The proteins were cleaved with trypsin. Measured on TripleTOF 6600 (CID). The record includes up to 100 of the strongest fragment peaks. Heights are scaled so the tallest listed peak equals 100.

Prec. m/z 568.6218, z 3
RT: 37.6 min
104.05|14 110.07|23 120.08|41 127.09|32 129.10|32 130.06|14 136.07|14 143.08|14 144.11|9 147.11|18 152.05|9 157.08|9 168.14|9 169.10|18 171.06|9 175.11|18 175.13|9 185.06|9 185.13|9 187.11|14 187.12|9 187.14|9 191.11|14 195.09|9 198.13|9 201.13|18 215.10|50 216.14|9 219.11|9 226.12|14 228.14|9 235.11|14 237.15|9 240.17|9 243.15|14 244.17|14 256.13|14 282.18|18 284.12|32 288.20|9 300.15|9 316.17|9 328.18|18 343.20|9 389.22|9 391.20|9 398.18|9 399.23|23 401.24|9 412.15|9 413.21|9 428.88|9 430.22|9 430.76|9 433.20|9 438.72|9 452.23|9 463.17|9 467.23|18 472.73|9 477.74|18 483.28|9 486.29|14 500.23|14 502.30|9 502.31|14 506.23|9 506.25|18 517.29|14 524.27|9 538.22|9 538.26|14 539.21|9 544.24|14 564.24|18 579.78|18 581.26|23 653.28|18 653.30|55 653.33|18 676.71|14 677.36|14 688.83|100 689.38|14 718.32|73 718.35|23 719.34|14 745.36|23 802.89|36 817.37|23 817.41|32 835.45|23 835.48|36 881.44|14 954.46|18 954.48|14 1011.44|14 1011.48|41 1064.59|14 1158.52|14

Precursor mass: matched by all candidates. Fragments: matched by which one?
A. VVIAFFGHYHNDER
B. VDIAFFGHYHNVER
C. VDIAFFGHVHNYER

(C)

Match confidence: 0.99
Matched peaks: 467.23 y3, 581.26 y4, 718.32 y5, 954.46 y7, 1011.48 y8, 506.25 y8(2+), 579.78 y9(2+), 653.30 y10(2+), 688.83 y11(2+), 745.36 y12(2+), 802.89 y13(2+), 215.10 b2, 328.18 b3, 399.23 b4, 564.24 y4-NH3, 187.11 a2, 300.15 internal DIA, 110.07 Imm-H, 120.08 Imm-F